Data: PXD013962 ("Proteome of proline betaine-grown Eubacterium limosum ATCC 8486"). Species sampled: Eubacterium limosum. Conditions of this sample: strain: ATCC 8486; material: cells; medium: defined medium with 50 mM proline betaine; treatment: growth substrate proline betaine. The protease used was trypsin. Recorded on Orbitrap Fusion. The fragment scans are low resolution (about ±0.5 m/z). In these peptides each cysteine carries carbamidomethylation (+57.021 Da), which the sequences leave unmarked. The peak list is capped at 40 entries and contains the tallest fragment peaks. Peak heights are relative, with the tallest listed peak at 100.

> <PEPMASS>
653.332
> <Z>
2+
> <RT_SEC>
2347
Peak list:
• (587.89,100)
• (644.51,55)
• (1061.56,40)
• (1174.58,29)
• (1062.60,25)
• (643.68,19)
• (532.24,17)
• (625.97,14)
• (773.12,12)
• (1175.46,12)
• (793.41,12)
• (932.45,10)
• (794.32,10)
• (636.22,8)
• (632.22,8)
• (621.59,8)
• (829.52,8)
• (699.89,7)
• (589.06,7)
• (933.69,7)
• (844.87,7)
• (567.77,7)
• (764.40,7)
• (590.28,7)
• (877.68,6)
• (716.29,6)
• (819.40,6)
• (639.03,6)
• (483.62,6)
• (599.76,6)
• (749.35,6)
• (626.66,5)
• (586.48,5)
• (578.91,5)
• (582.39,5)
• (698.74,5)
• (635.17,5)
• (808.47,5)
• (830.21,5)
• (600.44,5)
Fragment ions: 829.52 -> y7 | 590.28 -> b5 | 819.40 -> b7 | 932.45 -> b8 | 1061.56 -> b9 | 1174.58 -> b10 | 644.51 -> parent-H2O²⁺ | 1062.60 -> b9 isotope | 1175.46 -> b10 isotope
Call: EFAELNDIEII
Match probability: 99%
PTMs: none | Theoretical neutral mass: 1304.6500 Da | Cleavages seen: 6 of 10 | Species: Eubacterium limosum